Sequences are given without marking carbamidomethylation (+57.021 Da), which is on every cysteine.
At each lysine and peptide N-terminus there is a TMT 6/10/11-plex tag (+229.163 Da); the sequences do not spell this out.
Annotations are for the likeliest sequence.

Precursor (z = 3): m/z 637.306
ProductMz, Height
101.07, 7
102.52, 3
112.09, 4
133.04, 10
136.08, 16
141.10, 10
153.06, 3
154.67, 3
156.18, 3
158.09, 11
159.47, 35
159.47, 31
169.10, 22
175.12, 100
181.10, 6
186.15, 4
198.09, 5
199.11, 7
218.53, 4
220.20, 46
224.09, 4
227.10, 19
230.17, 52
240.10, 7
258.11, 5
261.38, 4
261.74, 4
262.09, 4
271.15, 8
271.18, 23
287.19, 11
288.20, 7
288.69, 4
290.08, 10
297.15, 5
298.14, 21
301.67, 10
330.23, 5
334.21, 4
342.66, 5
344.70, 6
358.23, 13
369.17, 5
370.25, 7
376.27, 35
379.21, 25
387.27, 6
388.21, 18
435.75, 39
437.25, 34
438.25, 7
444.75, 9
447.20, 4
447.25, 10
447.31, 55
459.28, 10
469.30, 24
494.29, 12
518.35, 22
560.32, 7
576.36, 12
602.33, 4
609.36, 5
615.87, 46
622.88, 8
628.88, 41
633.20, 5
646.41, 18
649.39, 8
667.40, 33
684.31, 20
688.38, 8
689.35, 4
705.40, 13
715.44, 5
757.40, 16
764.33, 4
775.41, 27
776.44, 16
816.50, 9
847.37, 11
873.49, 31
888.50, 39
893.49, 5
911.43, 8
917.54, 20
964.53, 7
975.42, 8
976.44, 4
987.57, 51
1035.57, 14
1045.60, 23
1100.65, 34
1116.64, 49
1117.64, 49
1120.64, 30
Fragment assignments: 376.27 -> y1 +K, 447.31 -> y2 +A, 518.35 -> y3 +A, 646.41 -> y4 +Q, 684.31 -> b3 +M[Oxidation]FC, 847.37 -> b4 +Y, 975.42 -> b5 +Q, 911.43 -> b5-CH4SO, 101.07 -> immonium Q, 133.04 -> immonium C(cam), 136.08 -> immonium Y, 230.17 -> tag ion
Proposed peptides: {"M[Oxidation]FCYQCEQAAK": "90%"}
Modifications: oxidation on M1
Chemical formula: C76[13C]8H130N18[15N]2O24S3
Calculated mass: 1908.8938 Da
Bond coverage: 7 of 10
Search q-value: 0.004
Measured neutral mass: 1908.896 Da
Residues the ladder does not order: M1-C3, C6-E7
Looks chimeric with: GATTQSLVIR, 2+, precursor 637.89. Ions: 175.12 -> y1, 288.20 -> y2, 358.23 -> b2, 387.27 -> y3, 459.28 -> b3, 560.32 -> b4, 688.38 -> b5, 775.41 -> b6, 816.50 -> y7, 888.50 -> b7, 917.54 -> y8, 987.57 -> b8, 1100.65 -> b9

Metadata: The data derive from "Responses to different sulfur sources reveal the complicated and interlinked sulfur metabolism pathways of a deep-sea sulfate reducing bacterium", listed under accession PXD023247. Species sampled: Oceanidesulfovibrio marinus. Experimental condition: run type: fraction series; strain: CS1; material: cells. Digestion: trypsin. Fragmentation by HCD; spectra measured on Q Exactive Plus.